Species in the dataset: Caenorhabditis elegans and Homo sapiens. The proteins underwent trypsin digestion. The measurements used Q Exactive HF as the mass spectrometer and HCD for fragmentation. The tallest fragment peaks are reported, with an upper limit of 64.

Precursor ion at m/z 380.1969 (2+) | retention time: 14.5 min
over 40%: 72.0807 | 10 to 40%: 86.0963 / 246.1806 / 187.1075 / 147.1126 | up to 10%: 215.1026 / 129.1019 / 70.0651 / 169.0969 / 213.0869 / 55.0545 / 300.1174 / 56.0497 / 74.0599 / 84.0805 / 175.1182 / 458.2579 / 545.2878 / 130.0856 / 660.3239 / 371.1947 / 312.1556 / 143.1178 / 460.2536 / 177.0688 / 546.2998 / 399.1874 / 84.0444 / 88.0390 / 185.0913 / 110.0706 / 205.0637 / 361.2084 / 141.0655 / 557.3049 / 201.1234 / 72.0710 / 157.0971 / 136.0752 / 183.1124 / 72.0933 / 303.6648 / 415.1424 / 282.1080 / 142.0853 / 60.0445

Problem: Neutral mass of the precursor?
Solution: Neutral mass: 758.379 Da; formula: (m/z − 1.00728) × 2.

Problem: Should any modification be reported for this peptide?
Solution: Nope.

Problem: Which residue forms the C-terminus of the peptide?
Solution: Lysine, K.

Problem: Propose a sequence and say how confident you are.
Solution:
1. VDSPDVK (prob. 99%)

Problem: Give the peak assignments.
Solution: imm. S = 60.0445, imm. P = 70.0651, imm. V = 72.0807, imm. K-NH3 = 84.0805, imm. D = 88.0390, y1-H2O = 129.1019, y1-NH3 = 130.0856, y1 = 147.1126, internal SP-CO = 157.0971, internal SP = 185.0913, a2 = 187.1075, internal PD = 213.0869, b2 = 215.1026, y2 = 246.1806, internal DSP-H2O = 282.1080, internal DSP = 300.1174, internal PDV = 312.1556, y3 = 361.2084, p-H2O^2+ = 371.1947, b4 = 399.1874, internal DSPD = 415.1424, y4 = 458.2579, y5 = 545.2878, y6 = 660.3239

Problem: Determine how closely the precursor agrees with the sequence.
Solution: Since the calculated m/z is 380.1978, the error works out to -2.3 ppm.

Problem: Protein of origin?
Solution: Hepatoma-derived growth factor-related protein 2 (HDGFL2, Q7Z4V5, Homo sapiens), residues 488 to 494.

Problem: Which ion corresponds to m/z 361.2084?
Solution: At m/z 361.2084 the ion is y3, which denotes the last 3 residues (DVK), charge 1+.

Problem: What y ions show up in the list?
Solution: y1, y2, y3, y4, y5 and y6.